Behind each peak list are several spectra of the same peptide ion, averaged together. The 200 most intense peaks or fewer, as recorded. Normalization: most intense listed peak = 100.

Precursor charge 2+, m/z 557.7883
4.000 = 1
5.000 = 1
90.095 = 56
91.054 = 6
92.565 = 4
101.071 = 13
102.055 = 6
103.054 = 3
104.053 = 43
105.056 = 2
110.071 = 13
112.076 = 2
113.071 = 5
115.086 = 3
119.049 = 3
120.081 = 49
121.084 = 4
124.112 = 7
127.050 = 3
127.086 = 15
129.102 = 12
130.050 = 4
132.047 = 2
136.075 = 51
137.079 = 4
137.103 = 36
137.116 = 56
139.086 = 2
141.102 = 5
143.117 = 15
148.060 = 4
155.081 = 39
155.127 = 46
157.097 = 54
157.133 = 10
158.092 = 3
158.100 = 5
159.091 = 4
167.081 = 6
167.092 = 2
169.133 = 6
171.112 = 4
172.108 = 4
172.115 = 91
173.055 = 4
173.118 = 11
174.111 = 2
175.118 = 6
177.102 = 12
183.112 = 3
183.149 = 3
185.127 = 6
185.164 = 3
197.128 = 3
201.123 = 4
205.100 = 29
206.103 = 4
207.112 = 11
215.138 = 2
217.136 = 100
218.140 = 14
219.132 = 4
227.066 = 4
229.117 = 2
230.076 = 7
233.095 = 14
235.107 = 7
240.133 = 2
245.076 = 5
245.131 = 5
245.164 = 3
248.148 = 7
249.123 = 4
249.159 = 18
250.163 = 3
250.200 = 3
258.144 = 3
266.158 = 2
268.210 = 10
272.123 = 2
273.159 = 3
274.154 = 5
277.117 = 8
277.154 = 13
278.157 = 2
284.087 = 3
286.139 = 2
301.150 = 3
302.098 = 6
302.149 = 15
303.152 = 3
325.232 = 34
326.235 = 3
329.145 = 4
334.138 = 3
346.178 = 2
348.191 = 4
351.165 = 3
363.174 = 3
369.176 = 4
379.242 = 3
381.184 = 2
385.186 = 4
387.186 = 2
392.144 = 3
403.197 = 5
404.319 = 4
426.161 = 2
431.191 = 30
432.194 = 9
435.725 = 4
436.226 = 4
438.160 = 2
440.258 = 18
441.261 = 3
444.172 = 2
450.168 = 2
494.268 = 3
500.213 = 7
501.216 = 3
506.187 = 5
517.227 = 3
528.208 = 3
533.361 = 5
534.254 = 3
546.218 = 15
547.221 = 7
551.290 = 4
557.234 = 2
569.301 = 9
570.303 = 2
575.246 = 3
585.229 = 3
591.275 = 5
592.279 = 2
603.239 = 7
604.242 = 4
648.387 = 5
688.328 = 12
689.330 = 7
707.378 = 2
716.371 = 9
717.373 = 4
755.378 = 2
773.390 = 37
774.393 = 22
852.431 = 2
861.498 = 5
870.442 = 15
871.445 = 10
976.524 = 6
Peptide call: MIPGFEDGIK[Label:13C(6)15N(2)]
Probability correct: 99%
PTMs: a heavy SILAC label on K10; Explained intensity: 43%; Backbone bonds with an ion: 8 of 9; From protein: Trigger factor (tig, P0A850); Order not shown by the fragments: M1-I2
Peak assignments:
102.055 imm E
104.053 imm M
105.056 imm M+i
120.081 imm F
121.084 imm F+i
137.116 y1-H2O
155.127 y1
217.136 a2
218.140 a2+i
245.131 b2
250.200 y2-H2O
268.210 y2
284.087 internal EDG-H2O
286.139 internal DGI
302.098 internal EDG
302.149 internal PGF
303.152 internal PGF+i
325.232 y3
326.235 y3+i
334.138 internal GFE
392.144 internal FED
431.191 internal PGFE
432.194 internal PGFE+i
435.725 y8²⁺
436.226 y8²⁺+i
440.258 y4
441.261 y4+i
546.218 internal PGFED
547.221 internal PGFED+i
551.290 y5-H2O
569.301 y5
570.303 y5+i
603.239 internal PGFEDG
604.242 internal PGFEDG+i
716.371 y6
717.373 y6+i
755.378 y7-H2O
773.390 y7
774.393 y7+i
852.431 y8-H2O
870.442 y8
871.445 y8+i

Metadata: The biological source of the sample is Escherichia coli. Fragmentation method: HCD.